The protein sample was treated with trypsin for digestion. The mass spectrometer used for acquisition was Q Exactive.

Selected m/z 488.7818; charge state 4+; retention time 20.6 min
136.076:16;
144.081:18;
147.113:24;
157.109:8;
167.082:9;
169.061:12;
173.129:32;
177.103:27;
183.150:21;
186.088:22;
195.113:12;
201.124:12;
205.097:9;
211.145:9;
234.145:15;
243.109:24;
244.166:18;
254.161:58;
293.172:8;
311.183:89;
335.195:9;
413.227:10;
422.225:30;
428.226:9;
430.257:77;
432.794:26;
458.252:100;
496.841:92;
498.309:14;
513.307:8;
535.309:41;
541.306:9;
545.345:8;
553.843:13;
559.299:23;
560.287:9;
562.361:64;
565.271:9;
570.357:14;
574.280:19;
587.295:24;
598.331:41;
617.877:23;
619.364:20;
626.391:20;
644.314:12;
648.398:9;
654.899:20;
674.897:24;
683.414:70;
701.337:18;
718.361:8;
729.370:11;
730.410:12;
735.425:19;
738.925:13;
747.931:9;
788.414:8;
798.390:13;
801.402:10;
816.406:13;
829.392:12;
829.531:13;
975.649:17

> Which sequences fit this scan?
RPGFEGGQMPLIRRLPK, probability 99%

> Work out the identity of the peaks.
458.252 b4, 496.841 y8^2+, 311.183 b3, 430.257 a4, 683.414 y12^2+, 562.361 y9^2+, 254.161 b2, 177.103 internal-GF-28, 243.109 internal-GGQ, 587.295 b5, 674.897 y12-17^2+, 147.113 y1, 559.299 a5, 617.877 y10-17^2+, 186.088 internal-GQ, 183.150 internal-PL-28, 626.391 y10^2+, 654.899 y11^2+, 701.337 b7, 244.166 y2, 975.649 y8-17, 738.925 y13-18^2+, 553.843 y9-17^2+, 644.314 b6, 829.392 b8, 801.402 a8, 747.931 y13^2+, 205.097 internal-GF, 211.145 internal-PL, 293.172 b3-18

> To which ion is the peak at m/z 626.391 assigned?
m/z 626.391: y10^2+, the last 10 residues (QMPLIRRLPK), charge 2+.

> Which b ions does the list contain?
b2, b3, b4, b5, b6, b7 and b8.

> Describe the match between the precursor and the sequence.
Theory gives m/z 488.7807; the error is then +2.2 ppm.

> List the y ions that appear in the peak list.
y1, y2, y8, y9, y10, y11, y12 and y13.